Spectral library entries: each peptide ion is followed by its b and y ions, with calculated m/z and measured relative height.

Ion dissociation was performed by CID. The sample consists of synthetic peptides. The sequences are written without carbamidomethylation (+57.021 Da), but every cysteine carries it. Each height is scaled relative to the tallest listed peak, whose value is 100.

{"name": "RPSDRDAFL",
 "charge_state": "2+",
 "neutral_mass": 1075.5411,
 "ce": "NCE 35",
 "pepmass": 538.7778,
 "peakList": [[254.16, 30, "b(2)"], [279.17, 7, "y(2)"], [306.66, 9, "b(5)^2"], [311.17, 1, "y(5)^2"], [341.19, 2, "b(3)"], [350.21, 1, "y(3)"], [364.18, 100, "b(6)^2"], [368.68, 1, "y(6)^2"], [399.70, 12, "b(7)^2"], [412.20, 1, "y(7)^2"], [456.22, 59, "b(4)"], [460.73, 6, "y(8)^2"], [465.23, 3, "y(4)"], [473.23, 56, "b(8)^2"], [612.32, 1, "b(5)"], [621.34, 64, "y(5)"], [727.35, 1, "b(6)"], [736.36, 5, "y(6)"], [823.39, 29, "y(7)"], [920.45, 38, "y(8)"], [945.45, 1, "b(8)"]]}

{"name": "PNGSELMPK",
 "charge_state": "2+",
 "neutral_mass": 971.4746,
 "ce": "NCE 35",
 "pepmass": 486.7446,
 "peakList": [[147.11, 7, "y(1)"], [212.10, 31, "b(2)"], [244.17, 86, "y(2)"], [269.12, 5, "b(3)"], [309.17, 1, "y(5)^2"], [356.16, 5, "b(4)"], [375.21, 24, "y(3)"], [381.20, 5, "y(7)^2"], [438.22, 6, "y(8)^2"], [488.29, 1, "y(4)"], [598.28, 12, "b(6)"], [617.33, 15, "y(5)"], [704.36, 16, "y(6)"], [729.32, 35, "b(7)"], [761.39, 100, "y(7)"], [826.38, 9, "b(8)"], [875.43, 44, "y(8)"]]}

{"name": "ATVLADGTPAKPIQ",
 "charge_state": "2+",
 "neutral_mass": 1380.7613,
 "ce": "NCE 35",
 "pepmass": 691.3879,
 "peakList": [[260.16, 1, "y(2)"], [272.16, 2, "b(3)"], [357.21, 55, "y(3)"], [385.24, 5, "b(4)"], [456.28, 7, "b(5)"], [485.31, 15, "y(4)"], [499.27, 1, "y(10)^2"], [513.28, 2, "b(11)^2"], [555.81, 5, "y(11)^2"], [556.35, 5, "y(5)"], [561.81, 4, "b(12)^2"], [571.31, 11, "b(6)"], [605.35, 5, "y(12)^2"], [618.35, 3, "b(13)^2"], [628.33, 4, "b(7)"], [653.40, 100, "y(6)"], [729.38, 46, "b(8)"], [754.45, 12, "y(7)"], [811.47, 22, "y(8)"], [826.43, 1, "b(9)"], [897.47, 12, "b(10)"], [926.49, 27, "y(9)"], [997.53, 17, "y(10)"], [1025.56, 87, "b(11)"], [1110.62, 5, "y(11)"], [1122.62, 1, "b(12)"], [1209.68, 1, "y(12)"], [1235.70, 27, "b(13)"]]}

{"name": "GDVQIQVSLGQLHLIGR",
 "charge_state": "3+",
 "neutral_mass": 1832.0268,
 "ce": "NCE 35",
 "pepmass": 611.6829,
 "peakList": [[173.06, 1, "b(2)"], [173.12, 1, "y(3)^2"], [175.12, 2, "y(1)"], [232.14, 1, "y(2)"], [272.12, 9, "b(3)"], [298.19, 7, "y(5)^2"], [345.22, 4, "y(3)"], [400.18, 10, "b(4)"], [418.76, 8, "y(7)^2"], [447.27, 27, "y(8)^2"], [458.31, 6, "y(4)"], [513.27, 33, "b(5)"], [547.33, 49, "y(10)^2"], [595.37, 25, "y(5)"], [596.86, 67, "y(11)^2"], [641.33, 12, "b(6)"], [660.89, 99, "y(12)^2"], [688.37, 7, "b(13)^2"], [708.45, 7, "y(6)"], [717.43, 100, "y(13)^2"], [740.39, 13, "b(7)"], [781.46, 51, "y(14)^2"], [801.45, 7, "b(15)^2"], [827.43, 6, "b(8)"], [829.96, 5, "b(16)^2"], [831.00, 18, "y(15)^2"], [836.51, 3, "y(7)"], [888.51, 7, "y(16)^2"], [893.53, 2, "y(8)"], [940.51, 6, "b(9)"], [997.53, 3, "b(10)"], [1006.62, 3, "y(9)"], [1093.65, 6, "y(10)"], [1125.59, 3, "b(11)"], [1320.77, 1, "y(12)"]]}

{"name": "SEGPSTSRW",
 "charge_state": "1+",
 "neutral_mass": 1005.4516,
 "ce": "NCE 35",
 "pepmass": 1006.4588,
 "peakList": [[361.20, 1, "y(2)"], [371.16, 1, "b(4)"], [448.23, 2, "y(3)"], [458.19, 1, "b(5)"], [549.28, 1, "y(4)"], [559.24, 1, "b(6)"], [636.31, 1, "y(5)"], [646.27, 1, "b(7)"], [733.36, 3, "y(6)"], [790.38, 100, "y(7)"], [802.37, 11, "b(8)"], [919.43, 1, "y(8)"]]}

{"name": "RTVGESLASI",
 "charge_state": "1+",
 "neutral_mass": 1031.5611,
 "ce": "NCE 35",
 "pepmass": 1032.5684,
 "peakList": [[290.17, 1, "y(3)"], [357.22, 3, "b(3)"], [403.26, 1, "y(4)"], [414.25, 10, "b(4)"], [490.29, 1, "y(5)"], [543.29, 100, "b(5)"], [630.32, 17, "b(6)"], [676.35, 1, "y(7)"], [743.40, 16, "b(7)"], [775.42, 2, "y(8)"], [814.44, 38, "b(8)"], [876.47, 2, "y(9)"], [901.47, 85, "b(9)"]]}

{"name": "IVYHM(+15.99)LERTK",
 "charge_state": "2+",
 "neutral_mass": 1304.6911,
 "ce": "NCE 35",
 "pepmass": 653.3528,
 "peakList": [[213.16, 10, "b(2)"], [248.16, 7, "y(2)"], [376.22, 5, "b(3)"], [387.20, 5, "b(6)^2"], [397.22, 1, "y(6)^2"], [404.26, 40, "y(3)"], [451.73, 9, "b(7)^2"], [465.74, 44, "y(7)^2"], [513.28, 21, "b(4)"], [529.78, 46, "b(8)^2"], [533.30, 32, "y(4)"], [547.28, 100, "y(8)^2"], [580.30, 43, "b(9)^2"], [596.81, 42, "y(9)^2"], [646.39, 46, "y(5)"], [660.32, 6, "b(5)"], [773.40, 9, "b(6)"], [793.42, 51, "y(6)"], [902.44, 36, "b(7)"], [930.48, 24, "y(7)"], [1058.55, 14, "b(8)"], [1093.55, 28, "y(8)"], [1159.59, 11, "b(9)"], [1192.61, 1, "y(9)"]]}

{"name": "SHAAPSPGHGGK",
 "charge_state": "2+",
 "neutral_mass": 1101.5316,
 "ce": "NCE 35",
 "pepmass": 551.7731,
 "peakList": [[204.13, 1, "y(2)"], [225.10, 43, "b(2)"], [261.16, 3, "y(3)"], [296.14, 39, "b(3)"], [367.17, 57, "b(4)"], [398.21, 4, "y(4)"], [421.70, 1, "b(9)^2"], [439.73, 1, "y(10)^2"], [450.21, 2, "b(10)^2"], [455.24, 2, "y(5)"], [464.23, 1, "b(5)"], [478.72, 2, "b(11)^2"], [508.26, 5, "y(11)^2"], [552.29, 1, "y(6)"], [639.32, 2, "y(7)"], [648.31, 1, "b(7)"], [705.33, 1, "b(8)"], [736.37, 100, "y(8)"], [807.41, 38, "y(9)"], [842.39, 4, "b(9)"], [878.45, 71, "y(10)"], [899.41, 1, "b(10)"], [956.43, 1, "b(11)"], [1015.51, 1, "y(11)"]]}

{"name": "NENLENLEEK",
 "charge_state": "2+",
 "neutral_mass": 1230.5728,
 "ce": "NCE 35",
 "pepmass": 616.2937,
 "peakList": [[244.09, 35, "b(2)"], [276.16, 12, "y(2)"], [358.14, 18, "b(3)"], [381.19, 2, "y(6)^2"], [405.20, 19, "y(3)"], [471.22, 31, "b(4)"], [494.75, 5, "y(8)^2"], [518.28, 13, "y(4)"], [559.27, 10, "y(9)^2"], [600.26, 16, "b(5)"], [632.33, 41, "y(5)"], [714.31, 4, "b(6)"], [761.37, 79, "y(6)"], [827.39, 9, "b(7)"], [874.45, 42, "y(7)"], [956.43, 7, "b(8)"], [988.49, 100, "y(8)"], [1085.47, 6, "b(9)"], [1117.54, 1, "y(9)"]]}

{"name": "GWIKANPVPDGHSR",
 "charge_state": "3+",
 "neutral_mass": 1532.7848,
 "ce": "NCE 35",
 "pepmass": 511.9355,
 "peakList": [[175.12, 2, "y(1)"], [200.11, 1, "y(3)^2"], [243.15, 1, "b(4)^2"], [244.11, 5, "b(2)"], [262.15, 1, "y(2)"], [278.67, 1, "b(5)^2"], [286.13, 1, "y(5)^2"], [334.66, 29, "y(6)^2"], [357.19, 2, "b(3)"], [384.19, 31, "y(7)^2"], [384.21, 31, "b(7)^2"], [399.21, 3, "y(3)"], [432.72, 2, "y(8)^2"], [433.75, 22, "b(8)^2"], [456.23, 6, "y(4)"], [482.27, 4, "b(9)^2"], [485.29, 3, "b(4)"], [489.74, 3, "y(9)^2"], [525.26, 1, "y(10)^2"], [539.79, 1, "b(10)^2"], [556.32, 1, "b(5)"], [568.30, 1, "b(11)^2"], [571.26, 3, "y(5)"], [589.31, 2, "y(11)^2"], [636.83, 2, "b(12)^2"], [645.85, 7, "y(12)^2"], [668.31, 100, "y(6)"], [670.37, 30, "b(6)"], [680.34, 1, "b(13)^2"], [767.38, 1, "y(7)"], [767.42, 1, "b(7)"], [864.43, 1, "y(8)"], [866.49, 9, "b(8)"], [978.48, 1, "y(9)"], [1078.57, 1, "b(10)"]]}

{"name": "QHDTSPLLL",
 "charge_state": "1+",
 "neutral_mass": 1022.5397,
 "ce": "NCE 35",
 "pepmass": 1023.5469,
 "peakList": [[381.15, 4, "b(3)"], [455.32, 41, "y(4)"], [482.20, 2, "b(4)"], [542.35, 7, "y(5)"], [569.23, 12, "b(5)"], [643.40, 5, "y(6)"], [666.28, 1, "b(6)"], [758.43, 5, "y(7)"], [779.37, 18, "b(7)"], [892.45, 100, "b(8)"], [895.49, 3, "y(8)"]]}

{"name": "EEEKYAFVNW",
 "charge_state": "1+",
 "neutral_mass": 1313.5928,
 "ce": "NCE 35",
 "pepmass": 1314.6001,
 "peakList": [[388.14, 2, "b(3)"], [418.21, 1, "y(3)"], [516.23, 9, "b(4)"], [565.28, 1, "y(4)"], [636.31, 1, "y(5)"], [679.29, 18, "b(5)"], [750.33, 24, "b(6)"], [799.38, 7, "y(6)"], [897.40, 32, "b(7)"], [927.47, 12, "y(7)"], [996.47, 100, "b(8)"], [1056.51, 38, "y(8)"], [1110.51, 53, "b(9)"], [1185.56, 6, "y(9)"]]}

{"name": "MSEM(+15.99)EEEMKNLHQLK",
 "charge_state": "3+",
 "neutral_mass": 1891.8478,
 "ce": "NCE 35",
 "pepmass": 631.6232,
 "peakList": [[219.08, 3, "b(2)"], [260.20, 1, "y(2)"], [263.16, 1, "y(4)^2"], [348.12, 4, "b(3)"], [376.72, 1, "y(6)^2"], [388.26, 2, "y(3)"], [495.16, 1, "b(4)"], [506.29, 3, "y(8)^2"], [525.31, 6, "y(4)"], [571.21, 2, "b(9)^2"], [624.20, 2, "b(5)"], [635.33, 3, "y(10)^2"], [638.40, 2, "y(5)"], [684.78, 3, "b(11)^2"], [699.86, 2, "y(11)^2"], [752.44, 5, "y(6)"], [753.24, 5, "b(6)"], [753.31, 5, "b(12)^2"], [773.37, 29, "y(12)^2"], [817.34, 3, "b(13)^2"], [837.89, 56, "y(13)^2"], [873.88, 9, "b(14)^2"], [880.54, 2, "y(7)"], [881.41, 100, "y(14)^2"], [882.29, 30, "b(7)"], [1011.58, 1, "y(8)"], [1013.33, 1, "b(8)"], [1140.62, 1, "y(9)"], [1141.42, 1, "b(9)"], [1255.46, 1, "b(10)"], [1269.66, 1, "y(10)"], [1368.55, 1, "b(11)"]]}

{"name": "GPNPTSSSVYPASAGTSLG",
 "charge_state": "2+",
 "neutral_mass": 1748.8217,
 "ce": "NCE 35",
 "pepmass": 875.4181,
 "peakList": [[276.16, 1, "y(3)"], [366.18, 1, "b(4)"], [377.20, 1, "y(4)"], [434.22, 2, "y(5)"], [467.22, 2, "b(5)"], [505.26, 2, "y(6)"], [554.26, 1, "b(6)"], [592.29, 3, "y(7)"], [641.29, 1, "b(7)"], [663.33, 2, "y(8)"], [728.32, 5, "b(8)"], [760.38, 64, "y(9)"], [827.39, 74, "b(9)"], [923.45, 100, "y(10)"], [990.45, 55, "b(10)"], [1022.52, 2, "y(11)"], [1087.51, 1, "b(11)"], [1109.55, 3, "y(12)"], [1158.54, 5, "b(12)"], [1196.58, 2, "y(13)"], [1245.57, 3, "b(13)"], [1283.61, 2, "y(14)"], [1316.61, 4, "b(14)"], [1373.63, 1, "b(15)"], [1384.66, 1, "y(15)"], [1474.68, 1, "b(16)"], [1481.71, 1, "y(16)"], [1561.71, 1, "b(17)"]]}